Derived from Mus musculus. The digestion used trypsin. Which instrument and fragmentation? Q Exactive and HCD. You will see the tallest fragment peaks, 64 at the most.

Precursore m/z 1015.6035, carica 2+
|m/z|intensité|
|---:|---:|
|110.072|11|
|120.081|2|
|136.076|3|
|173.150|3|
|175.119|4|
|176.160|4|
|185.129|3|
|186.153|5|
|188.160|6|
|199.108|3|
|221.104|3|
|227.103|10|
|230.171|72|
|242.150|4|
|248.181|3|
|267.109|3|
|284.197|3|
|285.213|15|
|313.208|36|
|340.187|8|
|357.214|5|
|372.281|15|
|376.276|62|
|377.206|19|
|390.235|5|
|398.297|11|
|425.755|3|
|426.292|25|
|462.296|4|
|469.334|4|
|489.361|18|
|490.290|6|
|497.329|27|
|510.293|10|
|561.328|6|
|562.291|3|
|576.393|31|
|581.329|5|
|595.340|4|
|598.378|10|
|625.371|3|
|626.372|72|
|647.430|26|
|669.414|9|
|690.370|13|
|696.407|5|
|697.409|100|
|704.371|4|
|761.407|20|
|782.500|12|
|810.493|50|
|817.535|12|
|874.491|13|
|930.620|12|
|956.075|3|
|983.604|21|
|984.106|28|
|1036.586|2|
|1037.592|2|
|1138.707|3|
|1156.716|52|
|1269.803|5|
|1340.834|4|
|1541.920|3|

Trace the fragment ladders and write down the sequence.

Given a precursor m/z of 1015.6035 and a charge of 2+, the neutral mass equals 2029.192 Da.

y-ion series, C-terminus onward, starting at 19.018 (water plus a proton):
y1 376.276: +357.258 = K(+229.16)
y2 489.361: +113.085 = L/I
y3 576.393: +87.032 = S
y4 647.430: +71.037 = A
y(n) 817.535: +170.105 = a gap consistent with A + V, or G + L/I
y(n) 930.620: +113.085 = L/I
y(n) 1156.716: +226.096 = a gap consistent with E + P
y(n) 1269.803: +113.087 = L/I
y(n) 1340.834: +71.031 = A
Final y -> MH+: 689.37 = residues left unassigned

Start at 1.007 (a proton) and follow the b series from the N-terminus:
b1 377.206: +376.199 = M(+15.99) with the terminal +229.16
b2 490.290: +113.084 = L/I
b3 561.328: +71.038 = A
b4 690.370: +129.042 = E
b5 761.407: +71.037 = A
b6 874.491: +113.084 = L/I

That gives (tmt)-M(ox)LAEAL[226.096]L[170.105]ASLK(tmt); these steps do not settle the rest. L stands for leucine or isoleucine, which have the same mass.

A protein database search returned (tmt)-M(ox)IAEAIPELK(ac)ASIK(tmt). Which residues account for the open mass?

226.096: PE, 226.095 by calculation
170.105: K(ac), 170.106 by calculation
Peptide mass: 2029.190 Da (calculated).

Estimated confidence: fairly high, 90%
Peaks accounted for: 376.276 y1 +K(tmt) | 489.361 y2 +I | 576.393 y3 +S | 647.430 y4 +A | 817.535 y5 +K(ac) | 930.620 y6 +L | 1156.716 y8 +PE | 1269.803 y9 +I | 1340.834 y10 +A | 377.206 b1 +(tmt)-M(ox) | 490.290 b2 +I | 561.328 b3 +A | 690.370 b4 +E | 761.407 b5 +A | 874.491 b6 +I | 1138.707 y8-H2O | 426.292 b2-CH4SO | 497.329 b3-CH4SO | 626.372 b4-CH4SO | 697.409 b5-CH4SO | 810.493 b6-CH4SO | 1036.586 b8-CH4SO | 462.296 a2 | 983.604 precursor-CH4SO 2+ | 340.187 internal IPE | 510.293 internal PELK(ac) | 581.329 internal PELK(ac)A | 230.171 whole tag | 984.106 precursor-CH4SO 2+ isotope | 1037.592 b8-CH4SO isotope